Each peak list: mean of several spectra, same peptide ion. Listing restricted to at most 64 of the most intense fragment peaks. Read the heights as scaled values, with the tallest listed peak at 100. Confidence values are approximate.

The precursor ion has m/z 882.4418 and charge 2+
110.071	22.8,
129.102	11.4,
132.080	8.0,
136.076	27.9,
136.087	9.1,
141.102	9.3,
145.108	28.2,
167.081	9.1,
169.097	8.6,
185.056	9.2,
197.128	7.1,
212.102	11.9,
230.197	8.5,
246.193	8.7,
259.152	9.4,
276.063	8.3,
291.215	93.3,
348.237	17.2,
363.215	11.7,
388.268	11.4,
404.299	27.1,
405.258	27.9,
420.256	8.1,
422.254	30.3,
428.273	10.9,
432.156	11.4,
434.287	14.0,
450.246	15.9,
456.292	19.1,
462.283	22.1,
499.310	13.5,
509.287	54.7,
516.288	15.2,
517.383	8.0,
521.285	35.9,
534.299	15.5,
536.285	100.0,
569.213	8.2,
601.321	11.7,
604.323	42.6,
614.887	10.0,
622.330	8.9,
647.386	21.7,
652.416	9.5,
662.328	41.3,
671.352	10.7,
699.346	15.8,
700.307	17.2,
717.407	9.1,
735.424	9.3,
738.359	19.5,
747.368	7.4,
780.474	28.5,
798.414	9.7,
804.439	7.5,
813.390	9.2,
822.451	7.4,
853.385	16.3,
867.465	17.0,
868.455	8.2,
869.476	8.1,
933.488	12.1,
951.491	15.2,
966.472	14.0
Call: (+144.10)-YLDYVLDNDSMK(+144.10) (0.99)
Modifications: an iTRAQ 4-plex tag on the N-terminus and an iTRAQ 4-plex tag on K12
Chemical formula: C73[13C]6H122N16[15N]2O25S
Intensity explained: 36%
Peak annotations:
110.071	22.8 <unassigned>,
129.102	11.4 <unassigned>,
132.080	8.0 <unassigned>,
136.076	27.9 <immonium Y>,
136.087	9.1 <unassigned>,
141.102	9.3 <unassigned>,
145.108	28.2 <tag ion>,
167.081	9.1 <unassigned>,
169.097	8.6 <unassigned>,
185.056	9.2 <unassigned>,
197.128	7.1 <unassigned>,
212.102	11.9 <unassigned>,
230.197	8.5 <unassigned>,
246.193	8.7 <unassigned>,
259.152	9.4 <unassigned>,
276.063	8.3 <unassigned>,
291.215	93.3 <y1>,
348.237	17.2 <unassigned>,
363.215	11.7 <unassigned>,
388.268	11.4 <unassigned>,
404.299	27.1 <unassigned>,
405.258	27.9 <unassigned>,
420.256	8.1 <unassigned>,
422.254	30.3 <y2>,
428.273	10.9 <unassigned>,
432.156	11.4 <unassigned>,
434.287	14.0 <unassigned>,
450.246	15.9 <unassigned>,
456.292	19.1 <unassigned>,
462.283	22.1 <unassigned>,
499.310	13.5 <unassigned>,
509.287	54.7 <y3>,
516.288	15.2 <unassigned>,
517.383	8.0 <unassigned>,
521.285	35.9 <unassigned>,
534.299	15.5 <unassigned>,
536.285	100.0 <b3>,
569.213	8.2 <unassigned>,
601.321	11.7 <unassigned>,
604.323	42.6 <unassigned>,
614.887	10.0 <unassigned>,
622.330	8.9 <unassigned>,
647.386	21.7 <unassigned>,
652.416	9.5 <unassigned>,
662.328	41.3 <unassigned>,
671.352	10.7 <a4>,
699.346	15.8 <b4>,
700.307	17.2 <unassigned>,
717.407	9.1 <unassigned>,
735.424	9.3 <unassigned>,
738.359	19.5 <y5>,
747.368	7.4 <unassigned>,
780.474	28.5 <unassigned>,
798.414	9.7 <b5>,
804.439	7.5 <unassigned>,
813.390	9.2 <unassigned>,
822.451	7.4 <unassigned>,
853.385	16.3 <y6>,
867.465	17.0 <unassigned>,
868.455	8.2 <unassigned>,
869.476	8.1 <unassigned>,
933.488	12.1 <unassigned>,
951.491	15.2 <unassigned>,
966.472	14.0 <y7>

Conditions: Sample organism: Plasmodium falciparum. For these spectra the fragmentation method was HCD.